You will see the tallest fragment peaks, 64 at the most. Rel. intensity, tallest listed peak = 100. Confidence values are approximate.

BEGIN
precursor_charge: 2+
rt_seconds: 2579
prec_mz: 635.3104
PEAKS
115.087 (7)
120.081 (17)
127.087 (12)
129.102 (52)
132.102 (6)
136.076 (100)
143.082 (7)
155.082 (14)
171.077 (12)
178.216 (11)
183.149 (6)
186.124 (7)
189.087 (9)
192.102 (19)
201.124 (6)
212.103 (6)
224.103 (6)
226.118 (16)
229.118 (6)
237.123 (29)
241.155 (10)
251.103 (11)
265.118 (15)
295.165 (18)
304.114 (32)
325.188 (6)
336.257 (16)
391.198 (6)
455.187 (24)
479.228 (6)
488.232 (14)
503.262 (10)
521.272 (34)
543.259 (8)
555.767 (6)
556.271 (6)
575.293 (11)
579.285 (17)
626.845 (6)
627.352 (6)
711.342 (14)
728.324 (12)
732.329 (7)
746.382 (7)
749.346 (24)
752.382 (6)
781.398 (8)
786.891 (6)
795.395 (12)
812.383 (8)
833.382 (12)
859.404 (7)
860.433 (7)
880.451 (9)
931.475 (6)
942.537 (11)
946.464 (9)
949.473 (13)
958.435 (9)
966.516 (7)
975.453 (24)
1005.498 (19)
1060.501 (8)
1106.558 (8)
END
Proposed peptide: YTKQPQNDYL
Match confidence: confident, 99%
Runners-up: -
Mods: none
Chemical formula: C57H84N14O19
Calculated monoisotopic mass: 1268.6037 Da
Precursor error: +2.0 ppm
Intensity explained: 42%
Bond coverage: 7 of 9
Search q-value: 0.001
Measured neutral mass: 1268.606 Da
Marked peaks:
m/z 132.102: y1
m/z 136.076: imm. Y
m/z 237.123: a2
m/z 265.118: b2
m/z 295.165: y2
m/z 455.187: PQND internal
m/z 479.228: b8-H2O++
m/z 488.232: b8++
m/z 521.272: b4
m/z 732.329: y6-NH3
m/z 746.382: b6
m/z 749.346: y6
m/z 859.404: y7-H2O
m/z 860.433: b7
m/z 958.435: b8-NH3
m/z 975.453: b8
m/z 1005.498: y8
m/z 1106.558: y9

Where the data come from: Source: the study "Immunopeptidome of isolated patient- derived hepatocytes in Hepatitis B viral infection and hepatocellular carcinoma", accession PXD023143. The sample was obtained from Homo sapiens. Sample details: extract: HLA-I bound peptides (immunoprecipitation). Digestion protocol: none (no protease). Tandem mass spectra were obtained on Orbitrap Fusion Lumos by means of HCD fragmentation.